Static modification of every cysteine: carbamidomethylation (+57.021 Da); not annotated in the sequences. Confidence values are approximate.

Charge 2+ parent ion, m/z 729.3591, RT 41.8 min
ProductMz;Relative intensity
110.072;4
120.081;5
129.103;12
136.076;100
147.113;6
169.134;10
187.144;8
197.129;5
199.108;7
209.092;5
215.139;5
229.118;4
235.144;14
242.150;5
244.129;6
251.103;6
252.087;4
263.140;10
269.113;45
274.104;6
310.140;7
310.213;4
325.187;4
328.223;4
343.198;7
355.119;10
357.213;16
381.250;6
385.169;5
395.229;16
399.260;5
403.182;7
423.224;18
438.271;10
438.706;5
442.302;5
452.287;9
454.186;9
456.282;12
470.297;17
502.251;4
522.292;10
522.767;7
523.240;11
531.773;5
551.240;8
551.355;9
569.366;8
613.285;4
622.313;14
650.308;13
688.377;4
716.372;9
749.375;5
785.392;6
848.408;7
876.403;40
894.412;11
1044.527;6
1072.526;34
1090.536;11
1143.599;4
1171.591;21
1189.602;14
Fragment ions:
| m/z | ion |
|---|---|
| 269.113 | y(2) +YS |
| 894.412 | b(8) |
| 1090.536 | b(10) +PV |
| 1189.602 | b(11) +V |
| 251.103 | y(2)-18 |
| 209.092 | b(2)-18 |
| 310.140 | b(3)-18 |
| 423.224 | b(4)-18 |
| 522.292 | b(5)-18 |
| 716.372 | b(7)-18 |
| 876.403 | b(8)-18 |
| 438.706 | b(8)-18(2+) |
| 1072.526 | b(10)-18 |
| 1171.591 | b(11)-18 |
| 199.108 | a(2) |
| 169.134 | int(PV-28) |
| 187.144 | int(TI-28) |
| 197.129 | int(PV) |
| 215.139 | int(TI) |
| 235.144 | int(VY-28) |
| 263.140 | int(VY) |
| 355.119 | int(GHC) |
| 454.186 | int(VGHC) |
| 110.072 | imm(H) |
| 136.076 | imm(Y) |
Best hit: EPTIVGHCPVVYS [0.85]
Modified residues: only the fixed ones
Calculated monoisotopic mass: 1456.7021 Da
Backbone bonds with an ion: 3 of 12
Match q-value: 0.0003
Source protein: Vitellogenin-1-like isoform X1 (LOC116292966, A0A6P8HU09)
Residues: 164-176

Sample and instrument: Species sampled: Actinia fragacea. Proteolytic enzyme: trypsin. Acquired on Q Exactive HF with HCD.